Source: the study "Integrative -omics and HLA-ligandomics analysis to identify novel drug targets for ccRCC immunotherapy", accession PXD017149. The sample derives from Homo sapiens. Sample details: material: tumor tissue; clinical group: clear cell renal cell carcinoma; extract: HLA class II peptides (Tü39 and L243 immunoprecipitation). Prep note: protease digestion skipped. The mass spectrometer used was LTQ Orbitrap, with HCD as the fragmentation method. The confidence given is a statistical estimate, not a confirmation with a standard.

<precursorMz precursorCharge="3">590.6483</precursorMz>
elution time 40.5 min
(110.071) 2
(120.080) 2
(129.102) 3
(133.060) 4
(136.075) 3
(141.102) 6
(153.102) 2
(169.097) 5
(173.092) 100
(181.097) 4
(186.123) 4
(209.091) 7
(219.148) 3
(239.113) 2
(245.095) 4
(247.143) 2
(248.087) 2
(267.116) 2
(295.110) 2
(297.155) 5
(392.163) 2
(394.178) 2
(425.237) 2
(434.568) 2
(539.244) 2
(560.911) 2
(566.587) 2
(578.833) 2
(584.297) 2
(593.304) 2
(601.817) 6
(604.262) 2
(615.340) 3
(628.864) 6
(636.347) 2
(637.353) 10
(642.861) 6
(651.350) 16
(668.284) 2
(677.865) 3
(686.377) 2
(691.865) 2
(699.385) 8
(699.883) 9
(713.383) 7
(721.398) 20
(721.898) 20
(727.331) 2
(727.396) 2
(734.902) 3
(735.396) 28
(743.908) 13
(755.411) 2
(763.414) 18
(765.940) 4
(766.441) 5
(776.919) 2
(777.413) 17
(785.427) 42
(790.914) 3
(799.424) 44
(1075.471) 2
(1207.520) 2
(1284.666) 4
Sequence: TPDTIRRFQSVPAQPG
ID confidence: probable, 90%
PTMs: none
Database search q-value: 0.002
From protein: Clathrin heavy chain 1 (CLTC, Q00610)
Species: Homo sapiens
Observed mass: 1768.923 Da
Residues the ladder does not order: T1-S10, P15-G16
Assignments: Imm-F = 120.080, internal-PA-CO = 141.102, internal-PA = 169.097, y2 = 173.092, b2-H2O = 181.097, internal-PAQ = 297.155, b10-NH3^2 = 593.304, b10^2 = 601.817, b11^2 = 651.350, b12^2 = 699.883, b13^2 = 735.396, y14-H2O^2 = 777.413, b14-NH3^2 = 790.914, b14^2 = 799.424, b11-NH3 = 1284.666